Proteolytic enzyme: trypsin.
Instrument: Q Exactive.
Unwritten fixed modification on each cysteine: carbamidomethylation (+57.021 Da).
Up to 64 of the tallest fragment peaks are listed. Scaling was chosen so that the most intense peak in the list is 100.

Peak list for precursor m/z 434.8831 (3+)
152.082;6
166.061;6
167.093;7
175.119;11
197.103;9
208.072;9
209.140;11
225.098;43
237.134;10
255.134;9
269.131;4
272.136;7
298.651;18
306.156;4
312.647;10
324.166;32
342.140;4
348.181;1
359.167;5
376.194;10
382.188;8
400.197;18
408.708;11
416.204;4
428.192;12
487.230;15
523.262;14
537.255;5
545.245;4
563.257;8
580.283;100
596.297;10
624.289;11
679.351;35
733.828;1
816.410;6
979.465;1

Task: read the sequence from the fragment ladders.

Since the precursor at m/z 434.8831 has charge 3+, its neutral mass is 1301.627 Da.

y ions: C-terminus first, starting mass water plus a proton (19.018):
y1 175.119: +156.101 = R
y3 376.194: +201.075 = a gap that fits N + S (order open)
y4 523.262: +147.068 = F
y5 580.283: +57.021 = G
y6 679.351: +99.068 = V
y7 816.410: +137.059 = H
y8 979.465: +163.055 = Y
From the last y ion up to MH+: 323.17 = a stretch of undetermined residues

The b ions, taken from the N-terminus, build up from a proton (1.007):
b2 225.098: +224.091 = a gap that fits H + S (order open)
b3 324.166: +99.068 = V
b4 487.230: +163.064 = Y
b5 624.289: +137.059 = H

Reading, N- to C-terminus: <224.091>VYHVGF<201.075>R (unresolved stretches are given as masses).

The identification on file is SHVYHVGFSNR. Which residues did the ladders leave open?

Gap 224.091 -> SH (224.091)
Gap 201.075 -> SN (201.075)
Peptide mass: 1301.627 Da (calculated).

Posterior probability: 99%
Fragment assignments:
175.119: y1
197.103: a2
209.140: int(HV-CO)
225.098: b2
237.134: int(HV)
272.136: y2-NH3
306.156: b3-H2O
312.647: b5++
324.166: b3
359.167: y3-NH3
376.194: y3
400.197: y7-NH3++
408.708: y7++
487.230: b4
523.262: y4
537.255: int(HVYH)
563.257: y5-NH3
580.283: y5
596.297: a5
624.289: b5
679.351: y6
816.410: y7
979.465: y8